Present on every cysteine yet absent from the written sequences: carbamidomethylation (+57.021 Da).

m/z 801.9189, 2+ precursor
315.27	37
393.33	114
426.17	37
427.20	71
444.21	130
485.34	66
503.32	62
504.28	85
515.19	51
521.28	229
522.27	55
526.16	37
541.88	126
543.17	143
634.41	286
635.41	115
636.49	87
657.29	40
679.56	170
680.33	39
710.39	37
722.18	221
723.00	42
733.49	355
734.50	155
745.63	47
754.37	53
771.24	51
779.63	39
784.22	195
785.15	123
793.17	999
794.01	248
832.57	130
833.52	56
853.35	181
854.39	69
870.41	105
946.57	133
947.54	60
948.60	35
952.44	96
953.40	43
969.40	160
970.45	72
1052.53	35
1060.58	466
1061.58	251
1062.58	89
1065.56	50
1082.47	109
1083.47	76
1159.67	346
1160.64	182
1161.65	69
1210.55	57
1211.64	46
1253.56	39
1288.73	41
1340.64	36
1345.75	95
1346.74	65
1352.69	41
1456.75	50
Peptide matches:
  CPGEVNNVVIQFVK (near certain)
Mass error: -0.2 ppm | Explained intensity: 79% | Bond coverage: 12 of 13 | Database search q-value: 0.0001 | Neutral mass: 1601.823 Da | Order not shown by the fragments: F12-V13
Explained peaks:
393.33  y(3)
426.17  b(4)-H2O
444.21  b(4)
503.32  y(4)-H2O
504.28  y(4)-NH3
515.19  a(5)
521.28  y(4)
522.27  y(4) iso1
526.16  b(5)-NH3
543.17  b(5)
634.41  y(5)
635.41  y(5) iso1
657.29  b(6)
722.18  y(13)++
733.49  y(6)
734.50  y(6) iso1
754.37  b(7)-NH3
771.24  b(7)
793.17  parent-H2O++
832.57  y(7)
833.52  y(7) iso1
853.35  b(8)-NH3
854.39  b(8)-NH3 iso1
870.41  b(8)
946.57  y(8)
947.54  y(8) iso1
952.44  b(9)-NH3
953.40  b(9)-NH3 iso1
969.40  b(9)
970.45  b(9) iso1
1060.58  y(9)
1061.58  y(9) iso1
1065.56  b(10)-NH3
1082.47  b(10)
1083.47  b(10) iso1
1159.67  y(10)
1160.64  y(10) iso1
1210.55  b(11)
1211.64  b(11) iso1
1288.73  y(11)
1340.64  b(12)-NH3
1345.75  y(12)
1346.74  y(12) iso1
1456.75  b(13)

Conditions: The sample originates from Magallana gigas. Protein cleavage by trypsin. Expect fragment mass errors of up to 0.5 m/z.